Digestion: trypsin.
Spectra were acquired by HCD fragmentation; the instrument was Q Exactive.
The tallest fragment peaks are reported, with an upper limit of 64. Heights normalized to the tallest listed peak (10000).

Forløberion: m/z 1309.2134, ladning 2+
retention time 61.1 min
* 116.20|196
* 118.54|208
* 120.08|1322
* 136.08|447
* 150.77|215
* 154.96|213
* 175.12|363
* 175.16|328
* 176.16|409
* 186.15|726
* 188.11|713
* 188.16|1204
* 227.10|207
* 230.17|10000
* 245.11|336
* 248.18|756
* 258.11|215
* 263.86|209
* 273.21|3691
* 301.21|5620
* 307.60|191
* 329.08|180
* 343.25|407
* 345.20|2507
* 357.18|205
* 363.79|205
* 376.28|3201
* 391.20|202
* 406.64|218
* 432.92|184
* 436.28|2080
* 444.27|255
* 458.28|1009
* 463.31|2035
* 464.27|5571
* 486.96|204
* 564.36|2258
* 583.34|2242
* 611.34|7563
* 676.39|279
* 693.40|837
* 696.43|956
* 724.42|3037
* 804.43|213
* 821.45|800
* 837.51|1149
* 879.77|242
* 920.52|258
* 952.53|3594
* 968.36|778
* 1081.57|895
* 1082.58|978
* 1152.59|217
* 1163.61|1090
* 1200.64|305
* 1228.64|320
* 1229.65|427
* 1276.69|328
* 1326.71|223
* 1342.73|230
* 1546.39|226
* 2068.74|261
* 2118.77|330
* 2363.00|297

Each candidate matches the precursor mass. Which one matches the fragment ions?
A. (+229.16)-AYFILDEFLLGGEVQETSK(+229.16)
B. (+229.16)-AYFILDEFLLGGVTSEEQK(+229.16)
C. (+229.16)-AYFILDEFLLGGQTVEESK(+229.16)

Answer: A

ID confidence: 99%
Marked peaks:
* 376.28 = y1
* 463.31 = y2
* 564.36 = y3
* 693.40 = y4
* 821.45 = y5
* 920.52 = y6
* 1163.61 = y9
* 1276.69 = y10
* 301.21 = b1
* 464.27 = b2
* 611.34 = b3
* 724.42 = b4
* 837.51 = b5
* 952.53 = b6
* 1081.57 = b7
* 1228.64 = b8
* 804.43 = y5-17
* 273.21 = a1
* 436.28 = a2
* 583.34 = a3
* 696.43 = a4
* 1200.64 = a8
* 258.11 = internal QE
* 357.18 = internal EVQ
* 120.08 = Imm-F
* 136.08 = Imm-Y
* 230.17 = tag ion
* 1082.58 = b7 M+1
* 1229.65 = b8 M+1